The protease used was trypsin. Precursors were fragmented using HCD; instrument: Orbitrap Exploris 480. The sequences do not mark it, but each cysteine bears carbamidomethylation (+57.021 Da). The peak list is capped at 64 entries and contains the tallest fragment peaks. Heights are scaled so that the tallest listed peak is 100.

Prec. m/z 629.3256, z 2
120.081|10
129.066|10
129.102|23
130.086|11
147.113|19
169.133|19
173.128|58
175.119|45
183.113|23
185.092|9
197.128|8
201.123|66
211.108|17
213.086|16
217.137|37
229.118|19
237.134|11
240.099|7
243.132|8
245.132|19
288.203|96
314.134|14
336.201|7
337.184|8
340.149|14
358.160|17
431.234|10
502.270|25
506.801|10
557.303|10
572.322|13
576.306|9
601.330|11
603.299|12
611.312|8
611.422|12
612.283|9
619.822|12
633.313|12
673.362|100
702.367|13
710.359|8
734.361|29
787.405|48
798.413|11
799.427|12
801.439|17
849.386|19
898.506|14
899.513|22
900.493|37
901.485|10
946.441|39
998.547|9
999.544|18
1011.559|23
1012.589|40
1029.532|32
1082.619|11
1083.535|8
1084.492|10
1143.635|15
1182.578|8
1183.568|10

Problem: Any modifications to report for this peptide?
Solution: The answer is no.

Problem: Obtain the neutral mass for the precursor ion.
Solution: Neutral mass = 2 × (m/z − 1.00728) = 1256.637 Da.

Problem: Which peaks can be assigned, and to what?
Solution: 175.119: y1; 576.306: y5; 673.362: y6; 337.184: y6^2+; 787.405: y7; 900.493: y8; 1029.532: y9; 229.118: b2; 358.160: b3; 1083.535: b10; 211.108: b2-18; 340.149: b3-18; 201.123: a2

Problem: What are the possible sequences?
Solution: EVELNPNSTVR - confident

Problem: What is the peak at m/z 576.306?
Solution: The peak at m/z 576.306 is y5: the last 5 residues (NSTVR), charge 1+.